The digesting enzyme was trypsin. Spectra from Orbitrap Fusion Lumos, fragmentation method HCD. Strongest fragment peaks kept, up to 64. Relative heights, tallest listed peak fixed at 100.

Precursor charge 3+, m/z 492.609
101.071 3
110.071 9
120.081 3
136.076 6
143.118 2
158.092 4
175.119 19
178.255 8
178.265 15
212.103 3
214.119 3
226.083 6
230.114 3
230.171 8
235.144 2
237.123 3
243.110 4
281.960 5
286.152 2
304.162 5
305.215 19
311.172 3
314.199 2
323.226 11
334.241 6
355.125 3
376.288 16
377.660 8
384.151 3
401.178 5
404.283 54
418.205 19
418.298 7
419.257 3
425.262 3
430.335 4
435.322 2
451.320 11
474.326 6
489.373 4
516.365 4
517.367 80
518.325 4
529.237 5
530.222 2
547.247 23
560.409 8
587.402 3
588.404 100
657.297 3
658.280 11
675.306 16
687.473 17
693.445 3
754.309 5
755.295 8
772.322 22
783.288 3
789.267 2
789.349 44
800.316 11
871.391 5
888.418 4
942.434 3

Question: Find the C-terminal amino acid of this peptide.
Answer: Arginine (R).

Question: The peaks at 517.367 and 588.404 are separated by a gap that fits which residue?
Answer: The two peaks differ by 71.037; this matches alanine (A), residue mass 71.037.

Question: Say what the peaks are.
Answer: 101.071 immonium Q; 158.092 y1-NH3; 175.119 y1; 214.119 VN internal; 243.110 NQ internal; 286.152 y2-H2O; 304.162 y2; 305.215 intact tag; 376.288 a1; 401.178 y3-NH3; 404.283 b1; 418.205 y3; 489.373 a2; 517.367 b2; 529.237 y4-H2O; 530.222 y4-NH3; 547.247 y4; 560.409 a3; 588.404 b3; 657.297 y5-H2O; 658.280 y5-NH3; 675.306 y5; 687.473 b4; 772.322 y6-NH3; 789.349 y6; 871.391 y7-NH3; 888.418 y7; 942.434 y8-NH3

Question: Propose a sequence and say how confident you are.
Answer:
1. [TMTpro]-VLAVNQENER	99%

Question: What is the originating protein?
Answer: Alpha-actinin-2 (Actn2, Q9JI91), residues 272 to 281.

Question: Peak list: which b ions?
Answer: b1, b2, b3 and b4.